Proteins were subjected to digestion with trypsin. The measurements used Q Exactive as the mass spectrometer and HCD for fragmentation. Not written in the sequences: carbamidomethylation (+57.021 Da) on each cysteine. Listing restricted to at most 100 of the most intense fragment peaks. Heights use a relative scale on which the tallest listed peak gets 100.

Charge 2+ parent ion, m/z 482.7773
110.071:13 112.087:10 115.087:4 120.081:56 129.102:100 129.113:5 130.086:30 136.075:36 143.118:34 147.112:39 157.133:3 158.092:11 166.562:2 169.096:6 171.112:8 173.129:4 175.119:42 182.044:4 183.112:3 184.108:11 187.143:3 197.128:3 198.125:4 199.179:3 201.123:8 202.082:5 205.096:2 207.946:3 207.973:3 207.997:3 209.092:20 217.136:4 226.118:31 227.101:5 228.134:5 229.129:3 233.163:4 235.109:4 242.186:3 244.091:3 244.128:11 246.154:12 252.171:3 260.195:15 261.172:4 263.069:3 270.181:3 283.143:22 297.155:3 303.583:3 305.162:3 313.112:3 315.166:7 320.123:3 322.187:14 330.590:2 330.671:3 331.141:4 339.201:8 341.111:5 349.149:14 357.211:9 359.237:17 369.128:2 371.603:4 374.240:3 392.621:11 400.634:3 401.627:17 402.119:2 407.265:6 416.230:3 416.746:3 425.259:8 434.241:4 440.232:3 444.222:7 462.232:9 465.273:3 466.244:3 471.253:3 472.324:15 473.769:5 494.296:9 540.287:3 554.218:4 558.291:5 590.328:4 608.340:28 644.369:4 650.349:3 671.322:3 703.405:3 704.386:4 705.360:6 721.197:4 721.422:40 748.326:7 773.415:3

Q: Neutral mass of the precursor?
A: The expression (m/z − 1.00728) × 2 evaluates to 963.540 Da.

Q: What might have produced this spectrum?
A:
#1 DKLNSFIK [0.99]

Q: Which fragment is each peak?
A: 129.102 = y1-H2O; 120.081 = imm. F; 721.422 = y6; 147.112 = y1; 226.118 = b2-H2O; 130.086 = y1-NH3; 608.340 = y5; 260.195 = y2; 349.149 = internal NSF; 244.128 = b2; 357.211 = b3; 494.296 = y4; 462.232 = internal LNSF; 425.259 = y7++; 339.201 = b3-H2O; 315.166 = internal LNS; 407.265 = y3; 705.360 = b6; 558.291 = b5; 227.101 = b2-NH3; 473.769 = precursor-H2O++; 331.141 = internal NSF-H2O; 704.386 = y6-NH3; 590.328 = y5-H2O; 416.746 = y7-NH3++; 471.253 = b4; 540.287 = b5-H2O; 297.155 = internal LNS-H2O; 242.186 = y2-H2O; 703.405 = y6-H2O

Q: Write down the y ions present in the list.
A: y1, y2, y3, y4, y5, y6 and y7.

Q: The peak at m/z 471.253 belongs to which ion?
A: The ion at m/z 471.253 is b4, corresponding to the first 4 residues (DKLN), charge 1+.

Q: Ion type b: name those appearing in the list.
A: b2, b3, b4, b5 and b6.

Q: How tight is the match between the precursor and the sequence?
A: Taking 482.7767 as the calculated m/z, the error equals +1.2 ppm.